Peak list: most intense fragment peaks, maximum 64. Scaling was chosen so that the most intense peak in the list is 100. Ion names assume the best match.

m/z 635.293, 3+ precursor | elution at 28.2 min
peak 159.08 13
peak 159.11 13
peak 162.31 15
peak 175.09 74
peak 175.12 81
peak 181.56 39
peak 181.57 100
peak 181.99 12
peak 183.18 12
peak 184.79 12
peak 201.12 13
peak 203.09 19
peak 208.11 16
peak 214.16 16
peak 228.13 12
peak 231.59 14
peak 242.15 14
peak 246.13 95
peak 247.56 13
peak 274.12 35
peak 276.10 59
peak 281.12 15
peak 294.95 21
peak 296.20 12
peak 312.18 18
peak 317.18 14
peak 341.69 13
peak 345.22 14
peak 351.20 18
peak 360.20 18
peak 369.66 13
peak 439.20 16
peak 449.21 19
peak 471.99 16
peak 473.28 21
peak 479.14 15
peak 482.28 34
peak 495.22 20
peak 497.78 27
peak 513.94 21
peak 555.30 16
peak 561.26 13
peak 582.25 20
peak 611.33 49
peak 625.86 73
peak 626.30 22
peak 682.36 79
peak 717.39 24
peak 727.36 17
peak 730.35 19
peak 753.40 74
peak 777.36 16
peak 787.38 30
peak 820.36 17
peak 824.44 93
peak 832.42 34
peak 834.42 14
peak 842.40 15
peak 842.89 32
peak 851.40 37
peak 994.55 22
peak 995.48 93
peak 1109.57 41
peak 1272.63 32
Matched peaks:
175.12	y1 +R
312.18	y2 +H
482.28	y3 +K[Acetyl]
611.33	y4 +E
682.36	y5 +A
341.69	y5^2
753.40	y6 +A
824.44	y7 +A
994.55	y8 +K[Acetyl]
497.78	y8^2
1109.57	y9 +D
555.30	y9^2
1272.63	y10 +Y
851.40	y14^2
203.09	b2 +AM
842.40	y14-H2O^2
842.89	y14-NH3^2
175.09	a2
449.21	YDK[Acetyl] internal
Best match: AMENGEYDK[Acetyl]AAAEK[Acetyl]HR
Assignment confidence: 90%
Molecular formula: C79H122N24O29S
Matched intensity: 41%
Measured neutral mass: 1902.857 Da

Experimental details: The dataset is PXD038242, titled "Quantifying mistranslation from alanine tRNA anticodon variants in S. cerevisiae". Derived from Saccharomyces cerevisiae. Experimental condition: material: cells; medium: medium lacking leucine and uracil. Protein cleavage by trypsin. Peptides were fragmented with HCD and the spectra were recorded on Orbitrap Eclipse.